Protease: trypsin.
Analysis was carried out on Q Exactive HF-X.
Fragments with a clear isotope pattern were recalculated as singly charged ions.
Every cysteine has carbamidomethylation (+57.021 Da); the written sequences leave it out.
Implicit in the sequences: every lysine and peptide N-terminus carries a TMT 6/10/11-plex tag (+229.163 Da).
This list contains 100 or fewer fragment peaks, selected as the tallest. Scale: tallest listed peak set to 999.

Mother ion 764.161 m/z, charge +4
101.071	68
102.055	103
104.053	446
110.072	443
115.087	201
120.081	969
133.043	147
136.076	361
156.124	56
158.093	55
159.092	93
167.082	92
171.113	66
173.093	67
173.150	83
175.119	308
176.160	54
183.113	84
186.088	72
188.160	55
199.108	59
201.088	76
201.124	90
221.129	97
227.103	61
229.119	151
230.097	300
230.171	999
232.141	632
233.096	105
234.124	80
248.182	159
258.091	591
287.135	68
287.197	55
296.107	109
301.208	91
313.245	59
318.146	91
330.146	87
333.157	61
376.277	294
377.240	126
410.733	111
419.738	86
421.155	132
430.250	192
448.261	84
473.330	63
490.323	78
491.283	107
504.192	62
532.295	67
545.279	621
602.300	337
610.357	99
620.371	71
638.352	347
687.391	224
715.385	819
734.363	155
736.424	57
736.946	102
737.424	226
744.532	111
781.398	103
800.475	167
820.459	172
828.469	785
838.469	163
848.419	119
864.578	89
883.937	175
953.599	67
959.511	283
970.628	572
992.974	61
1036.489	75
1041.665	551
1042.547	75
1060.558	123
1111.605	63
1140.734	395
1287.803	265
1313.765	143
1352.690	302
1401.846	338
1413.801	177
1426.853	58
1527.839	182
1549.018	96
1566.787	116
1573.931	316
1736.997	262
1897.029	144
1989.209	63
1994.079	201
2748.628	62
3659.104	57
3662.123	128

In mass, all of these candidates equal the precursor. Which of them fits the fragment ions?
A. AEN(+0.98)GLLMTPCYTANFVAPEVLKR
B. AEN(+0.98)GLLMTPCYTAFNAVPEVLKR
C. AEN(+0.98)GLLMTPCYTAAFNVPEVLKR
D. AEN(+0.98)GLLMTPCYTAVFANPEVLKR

The peptide is AEN(+0.98)GLLMTPCYTANFVAPEVLKR (A). Series b and y, matched ions: 20 for A, 18 for B, 17 for C and 17 for D.

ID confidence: firm, 99%
Peaks accounted for:
102.055,Imm-E
104.053,Imm-M
120.081,Imm-F
133.043,Imm-C(cam)
136.076,Imm-Y
158.093,y1-NH3
171.113,internal GL
173.093,internal TA
175.119,y1
186.088,internal AN
199.108,internal TP
201.124,internal EV-CO
227.103,internal PE
229.119,internal EV
230.097,internal PC-CO
230.171,intact tag
233.096,internal MT
258.091,internal PC
287.135,internal TAN
301.208,b1
333.157,internal ANF
421.155,internal PCY
430.250,b2
545.279,b3
602.300,b4
687.391,a5
715.385,b5
736.946,y11²⁺
744.532,y4
800.475,a6
828.469,b6
953.599,y6-NH3
959.511,b7
970.628,y6
1041.665,y7
1042.547,b8-H2O
1060.558,b8
1140.734,y8
1287.803,y9
1401.846,y10
1573.931,y12
1736.997,y13
1897.029,y14
1994.079,y15